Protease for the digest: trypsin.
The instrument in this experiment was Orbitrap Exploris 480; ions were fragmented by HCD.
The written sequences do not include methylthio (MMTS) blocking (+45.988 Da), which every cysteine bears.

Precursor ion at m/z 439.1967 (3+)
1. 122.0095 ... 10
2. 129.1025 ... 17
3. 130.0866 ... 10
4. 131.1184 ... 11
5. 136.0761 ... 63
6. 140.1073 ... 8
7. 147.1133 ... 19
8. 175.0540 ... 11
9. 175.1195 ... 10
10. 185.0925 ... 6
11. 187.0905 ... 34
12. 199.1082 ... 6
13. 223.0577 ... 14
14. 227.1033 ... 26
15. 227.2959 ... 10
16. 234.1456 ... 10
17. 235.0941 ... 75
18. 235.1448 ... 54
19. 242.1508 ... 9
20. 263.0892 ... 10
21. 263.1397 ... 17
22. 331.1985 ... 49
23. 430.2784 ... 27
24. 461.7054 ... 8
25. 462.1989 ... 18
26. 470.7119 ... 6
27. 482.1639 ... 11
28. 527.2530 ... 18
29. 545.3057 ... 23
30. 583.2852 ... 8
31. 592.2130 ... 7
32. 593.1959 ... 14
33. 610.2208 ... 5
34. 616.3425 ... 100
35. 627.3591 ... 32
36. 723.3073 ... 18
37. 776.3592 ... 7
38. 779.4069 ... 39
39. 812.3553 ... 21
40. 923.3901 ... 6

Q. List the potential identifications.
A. CLLQNDHDPSK
P(correct): 0.99

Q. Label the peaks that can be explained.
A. a1 at 122.01, y1-H2O at 129.10, y1-NH3 at 130.09, y1 at 147.11, y2 at 234.15, a2 at 235.09, b2 at 263.09, y3 at 331.20, y8-H2O++ at 461.71, y8-NH3++ at 462.20, y8++ at 470.71, NDHD internal at 482.16, y9++ at 527.25, y5 at 583.29, y7 at 812.36, y8-NH3 at 923.39

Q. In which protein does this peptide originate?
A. Acetyl-CoA carboxylase 1 (ACC1, Q38970), residues 668 to 678; the same sequence is also encoded elsewhere (other genes: 8).

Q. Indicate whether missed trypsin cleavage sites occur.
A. Zero missed sites.